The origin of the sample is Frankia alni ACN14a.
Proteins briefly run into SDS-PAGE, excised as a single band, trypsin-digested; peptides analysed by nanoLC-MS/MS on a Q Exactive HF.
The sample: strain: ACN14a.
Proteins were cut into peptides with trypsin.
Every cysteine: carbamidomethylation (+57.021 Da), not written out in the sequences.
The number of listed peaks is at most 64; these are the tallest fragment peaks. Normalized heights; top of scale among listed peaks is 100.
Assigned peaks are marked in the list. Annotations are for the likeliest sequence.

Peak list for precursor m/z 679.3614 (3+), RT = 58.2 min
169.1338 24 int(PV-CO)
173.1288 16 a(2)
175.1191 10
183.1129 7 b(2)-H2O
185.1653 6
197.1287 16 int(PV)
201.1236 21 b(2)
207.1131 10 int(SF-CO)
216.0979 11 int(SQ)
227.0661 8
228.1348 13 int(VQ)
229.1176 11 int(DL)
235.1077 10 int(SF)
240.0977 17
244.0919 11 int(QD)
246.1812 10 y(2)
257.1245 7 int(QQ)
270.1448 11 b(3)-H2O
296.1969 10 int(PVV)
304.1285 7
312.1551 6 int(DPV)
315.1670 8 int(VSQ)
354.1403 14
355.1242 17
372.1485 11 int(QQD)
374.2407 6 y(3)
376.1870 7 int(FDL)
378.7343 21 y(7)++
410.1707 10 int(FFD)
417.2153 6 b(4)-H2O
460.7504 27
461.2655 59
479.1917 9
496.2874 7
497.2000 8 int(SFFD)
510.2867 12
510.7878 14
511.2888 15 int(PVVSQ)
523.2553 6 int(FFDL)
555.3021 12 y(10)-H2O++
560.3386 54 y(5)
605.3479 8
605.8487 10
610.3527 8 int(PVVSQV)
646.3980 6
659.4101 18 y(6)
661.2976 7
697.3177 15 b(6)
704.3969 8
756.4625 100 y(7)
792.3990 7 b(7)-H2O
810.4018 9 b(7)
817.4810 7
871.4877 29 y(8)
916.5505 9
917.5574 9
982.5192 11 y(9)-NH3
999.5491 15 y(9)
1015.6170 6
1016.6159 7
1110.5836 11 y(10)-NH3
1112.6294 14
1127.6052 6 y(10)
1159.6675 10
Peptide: LSSFFDLVQQDPVVSQVK, 99%
PTMs: none
Formula: C93H146N22O29
Intensity explained: 65%
Bond coverage: 11 of 17
Precursor neutral mass: 2035.062 Da
Residues whose order the peaks leave open: L1-S2, S3-D6, V14-S15, V17-K18
Likely interfering peptide: RLVELGHDVVVLLDSITR, charge 3, m/z 678.73; its peaks: y(1) 175.1191, y(6) 704.3969, y(7) 817.4810, y(8) 916.5505, y(9) 1015.6170